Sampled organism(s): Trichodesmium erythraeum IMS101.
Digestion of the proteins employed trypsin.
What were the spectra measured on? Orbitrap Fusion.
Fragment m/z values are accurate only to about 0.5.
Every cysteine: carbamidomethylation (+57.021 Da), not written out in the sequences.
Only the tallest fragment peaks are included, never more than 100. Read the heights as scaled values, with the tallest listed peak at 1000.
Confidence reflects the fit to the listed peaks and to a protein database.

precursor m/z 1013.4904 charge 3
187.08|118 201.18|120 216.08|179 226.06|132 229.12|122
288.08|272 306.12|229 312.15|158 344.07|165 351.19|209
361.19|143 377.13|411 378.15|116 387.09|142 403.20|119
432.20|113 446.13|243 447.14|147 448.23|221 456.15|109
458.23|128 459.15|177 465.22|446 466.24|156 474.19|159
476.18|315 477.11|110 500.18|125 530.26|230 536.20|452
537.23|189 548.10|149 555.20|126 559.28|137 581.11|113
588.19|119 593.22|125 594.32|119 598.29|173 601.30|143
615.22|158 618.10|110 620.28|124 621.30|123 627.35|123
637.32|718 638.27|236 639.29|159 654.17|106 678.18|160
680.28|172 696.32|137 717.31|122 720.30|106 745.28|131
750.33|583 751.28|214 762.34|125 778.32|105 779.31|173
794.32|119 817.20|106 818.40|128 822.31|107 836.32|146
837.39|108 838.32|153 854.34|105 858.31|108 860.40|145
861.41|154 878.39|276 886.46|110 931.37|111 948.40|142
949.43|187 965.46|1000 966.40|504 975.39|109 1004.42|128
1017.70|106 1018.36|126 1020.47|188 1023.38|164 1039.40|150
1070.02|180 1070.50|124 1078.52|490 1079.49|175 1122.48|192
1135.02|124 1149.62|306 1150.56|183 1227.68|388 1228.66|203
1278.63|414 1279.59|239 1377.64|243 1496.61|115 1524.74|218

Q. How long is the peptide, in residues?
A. 28 residues in total.

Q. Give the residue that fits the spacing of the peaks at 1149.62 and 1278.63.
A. The separation is 129.01, consistent with glutamate (E) at residue mass 129.04.

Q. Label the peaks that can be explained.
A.
351.19 → y3 +GFK
465.22 → y4 +N
536.20 → y5 +A
637.32 → y6 +T
750.33 → y7 +I
878.39 → y8 +Q
965.46 → y9 +S
1078.52 → y10 +I
1149.62 → y11 +A
1278.63 → y12 +E
1377.64 → y13 +V
1524.74 → y14 +F
306.12 → b3 +ASF
377.13 → b4 +A
476.18 → b5 +V
854.34 → b8 +YNT
620.28 → y6-NH3
860.40 → y8-H2O
861.41 → y8-NH3
948.40 → y9-NH3
288.08 → b3-H2O
458.23 → b5-H2O
836.32 → b8-H2O
949.43 → b9-H2O
1020.47 → b10-H2O
1496.61 → b14-H2O
448.23 → a5 or y4-NH3
378.15 → b4 isotope
466.24 → y4 isotope
477.11 → b5 isotope
537.23 → y5 isotope
638.27 → y6 isotope
751.28 → y7 isotope
966.40 → y9 isotope
1079.49 → y10 isotope
1150.56 → y11 isotope
1279.59 → y12 isotope

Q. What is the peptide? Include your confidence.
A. {"ASFAVYNTLADCNSFVEAISQITANGFK": "almost certain, 99%"}